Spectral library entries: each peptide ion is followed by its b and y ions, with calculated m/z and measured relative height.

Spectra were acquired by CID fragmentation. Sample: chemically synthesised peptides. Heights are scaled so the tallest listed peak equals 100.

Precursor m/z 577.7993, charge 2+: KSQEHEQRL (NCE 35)
216.134	4	b2
288.203	2	y2
341.685	4	y5(2+)
344.193	3	b3
370.172	2	b6(2+)
406.206	6	y6(2+)
416.262	38	y3
470.236	6	y7(2+)
473.235	5	b4
512.252	36	b8(2+)
513.752	100	y8(2+)
545.304	23	y4
610.294	7	b5
682.363	32	y5
739.337	23	b6
811.406	6	y6
867.396	5	b7
939.464	11	y7
1026.496	22	y8

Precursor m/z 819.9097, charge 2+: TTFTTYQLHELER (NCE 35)
304.162	8	y2
350.171	2	b3
417.246	20	y3
451.219	6	b4
462.749	2	y7(2+)
544.280	8	y8(2+)
546.288	44	y4
547.269	27	b9(2+)
552.266	3	b5
611.791	1	b10(2+)
668.333	4	b11(2+)
683.347	100	y5
715.330	5	b6
732.854	2	b12(2+)
796.431	49	y6
843.388	2	b7
924.490	47	y7
956.472	6	b8
1087.553	42	y8
1093.531	14	b9
1188.601	25	y9
1222.574	8	b10
1289.648	11	y10
1335.658	4	b11
1436.717	3	y11
1464.701	3	b12
1537.765	1	y12

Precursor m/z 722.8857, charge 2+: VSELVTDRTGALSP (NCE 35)
203.103	2	y2
316.150	2	b3
316.187	2	y3
351.201	1	y7(2+)
387.224	1	y4
408.714	1	y8(2+)
429.234	5	b4
444.245	1	y5
450.743	1	b8(2+)
459.238	1	y9(2+)
501.267	1	b9(2+)
508.772	1	y10(2+)
528.303	7	b5
545.293	3	y6
565.296	9	b11(2+)
565.314	9	y11(2+)
621.838	30	b12(2+)
629.350	3	b6
629.836	3	y12(2+)
665.354	100	b13(2+)
673.352	1	y13(2+)
701.394	4	y7
744.377	2	b7
816.421	5	y8
900.479	9	b8
917.469	18	y9
1001.526	7	b9
1016.537	6	y10
1058.548	7	b10
1129.585	15	b11
1129.621	15	y11
1242.669	64	b12
1258.664	1	y12
1329.701	26	b13
1345.696	1	y13

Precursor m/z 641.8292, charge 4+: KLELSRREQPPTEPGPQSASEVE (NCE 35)
186.118	1	b3(2+)
242.186	1	b2
242.660	1	b4(2+)
243.154	1	b6(3+)
247.129	10	y2
295.187	1	b7(3+)
338.201	1	b8(3+)
371.229	1	b3
376.171	1	y3
413.239	1	b10(3+)
442.277	1	b7(2+)
445.589	1	b11(3+)
463.203	4	y4
479.272	5	b12(3+)
506.799	1	b8(2+)
522.286	100	b13(3+)
534.241	2	y5
554.637	2	b14(3+)
570.828	1	b9(2+)
573.644	5	b15(3+)
621.273	6	y6
648.681	5	b17(3+)
665.324	1	y18(3+)
667.881	1	b11(2+)
677.692	11	b18(3+)
694.335	1	y19(3+)
701.371	31	b19(3+)
718.404	1	b12(2+)
730.382	14	b20(3+)
749.331	1	y7
782.926	22	b13(2+)
806.419	6	b22(3+)
812.738	1	y22(3+)
831.452	1	b14(2+)
846.384	2	y8
859.963	9	b15(2+)
903.405	1	y9
908.489	1	b16(2+)
972.518	1	b17(2+)
1000.458	18	y10
1016.035	1	b18(2+)
1051.553	1	b19(2+)
1129.501	1	y11
1140.648	1	b9
1159.590	4	b21(2+)
1424.654	1	y14

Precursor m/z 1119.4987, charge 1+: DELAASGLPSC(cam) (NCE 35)
358.161	1	b3
363.133	11	y3
429.198	1	b4
476.217	3	y4
500.235	1	b5
533.239	2	y5
587.267	1	b6
620.271	7	y6
644.289	9	b7
691.308	6	y7
757.373	100	b8
762.345	3	y8
854.425	2	b9
875.429	2	y9
941.457	6	b10
1004.472	1	y10